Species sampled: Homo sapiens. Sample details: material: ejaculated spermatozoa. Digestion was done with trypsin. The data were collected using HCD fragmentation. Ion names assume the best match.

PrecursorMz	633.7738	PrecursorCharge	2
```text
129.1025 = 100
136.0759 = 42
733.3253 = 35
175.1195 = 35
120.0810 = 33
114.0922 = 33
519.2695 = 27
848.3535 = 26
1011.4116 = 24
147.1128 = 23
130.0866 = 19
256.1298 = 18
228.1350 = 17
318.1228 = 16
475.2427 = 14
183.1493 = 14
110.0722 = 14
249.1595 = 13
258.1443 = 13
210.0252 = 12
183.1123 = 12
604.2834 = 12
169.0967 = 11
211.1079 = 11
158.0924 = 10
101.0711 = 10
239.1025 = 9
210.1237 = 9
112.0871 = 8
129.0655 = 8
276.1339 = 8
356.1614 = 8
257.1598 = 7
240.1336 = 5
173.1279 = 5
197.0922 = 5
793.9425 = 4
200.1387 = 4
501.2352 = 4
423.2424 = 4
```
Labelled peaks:
175.1195,y1 +R
475.2427,y3 +NW
604.2834,y4 +E
733.3253,y5 +E
848.3535,y6 +D
1011.4116,y7 +Y
256.1298,b2 +[Acetyl]-VN
158.0924,y1-NH3
239.1025,b2-NH3
114.0922,a1
228.1350,a2
112.0871,R-NH3 immonium
136.0759,Y immonium
Match: [Acetyl]-VNYDEENWR
Assignment confidence: confident, 99%
Other contenders: none
Mods: acetylation on the N-terminus
Mass error: +1.4 ppm
Explained intensity: 41%
Cleavages seen: 6 of 8
Taxon: Homo sapiens